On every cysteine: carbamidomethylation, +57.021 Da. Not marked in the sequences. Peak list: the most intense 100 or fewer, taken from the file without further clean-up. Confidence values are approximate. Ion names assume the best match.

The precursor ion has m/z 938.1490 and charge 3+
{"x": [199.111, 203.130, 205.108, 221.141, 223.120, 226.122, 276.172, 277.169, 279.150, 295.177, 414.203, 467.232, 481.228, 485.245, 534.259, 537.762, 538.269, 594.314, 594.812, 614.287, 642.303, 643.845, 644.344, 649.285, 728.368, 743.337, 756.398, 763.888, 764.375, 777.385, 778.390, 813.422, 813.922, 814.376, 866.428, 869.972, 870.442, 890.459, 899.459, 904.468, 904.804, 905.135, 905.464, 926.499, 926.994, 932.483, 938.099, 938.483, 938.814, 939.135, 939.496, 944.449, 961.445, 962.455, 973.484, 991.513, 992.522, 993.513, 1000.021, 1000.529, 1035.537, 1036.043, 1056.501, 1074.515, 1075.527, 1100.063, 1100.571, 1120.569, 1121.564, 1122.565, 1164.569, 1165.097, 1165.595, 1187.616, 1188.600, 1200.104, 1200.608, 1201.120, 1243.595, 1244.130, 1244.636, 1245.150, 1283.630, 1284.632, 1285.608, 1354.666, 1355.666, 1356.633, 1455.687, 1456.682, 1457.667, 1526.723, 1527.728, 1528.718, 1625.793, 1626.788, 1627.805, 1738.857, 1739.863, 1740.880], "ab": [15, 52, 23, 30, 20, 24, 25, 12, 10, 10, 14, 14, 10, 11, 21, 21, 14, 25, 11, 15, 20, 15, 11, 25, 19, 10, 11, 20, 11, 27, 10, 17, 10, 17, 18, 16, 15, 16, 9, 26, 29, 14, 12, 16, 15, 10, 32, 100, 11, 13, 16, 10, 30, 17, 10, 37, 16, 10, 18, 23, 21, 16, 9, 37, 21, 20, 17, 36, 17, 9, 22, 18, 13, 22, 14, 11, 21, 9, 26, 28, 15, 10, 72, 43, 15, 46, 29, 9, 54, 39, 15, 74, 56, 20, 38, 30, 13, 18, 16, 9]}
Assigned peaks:
- 199.111: b2
- 226.122: internal PQ
- 276.172: y2
- 414.203: b4
- 467.232: b5-H2O
- 485.245: b5
- 534.259: y4
- 614.287: b6
- 642.303: y10++
- 649.285: y5
- 728.368: y12++
- 743.337: b7
- 763.888: y13++
- 777.385: y6
- 778.390: y6 13C
- 813.422: y14++
- 813.922: y14++ 13C
- 814.376: b8
- 890.459: y7
- 926.499: y16++
- 926.994: y16++ 13C
- 932.483: precursor-NH3+++
- 961.445: b9
- 962.455: b9 13C
- 973.484: y8-H2O
- 991.513: y8
- 992.522: y8 13C
- 1000.021: y17++
- 1000.529: y17++ 13C
- 1035.537: y18++
- 1036.043: y18++ 13C
- 1056.501: b10-H2O
- 1074.515: b10
- 1075.527: b10 13C
- 1100.063: y19++
- 1100.571: y19++ 13C
- 1120.569: y9
- 1121.564: y9 13C
- 1122.565: y9 13C2
- 1164.569: y20++
- 1187.616: b11
- 1200.104: y21++
- 1200.608: y21++ 13C
- 1243.595: y22++
- 1283.630: y10
- 1284.632: y10 13C
- 1354.666: y11
- 1355.666: y11 13C
- 1455.687: y12
- 1456.682: y12 13C
- 1526.723: y13
- 1527.728: y13 13C
- 1625.793: y14
- 1626.788: y14 13C
- 1738.857: y15
- 1739.863: y15 13C
- 1740.880: y15 13C2
First choice: TPQSAEEAFLLVATAYETLKDEETR
Posterior probability: 95%
Mods: none
Calculated monoisotopic mass: 2811.3814 Da
Precursor mass error: +15.5 ppm
Explained intensity: 63%
Species: Homo sapiens
Observed mass: 2811.425 Da

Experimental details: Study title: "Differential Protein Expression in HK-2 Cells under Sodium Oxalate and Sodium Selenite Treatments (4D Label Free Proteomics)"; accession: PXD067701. The sample comes from Homo sapiens. Experimental condition: strain: HK-2; material: cells; treatment: sodium oxalate. enzyme=trypsin. For these measurements the instrument was Q Exactive and fragmentation was done by HCD.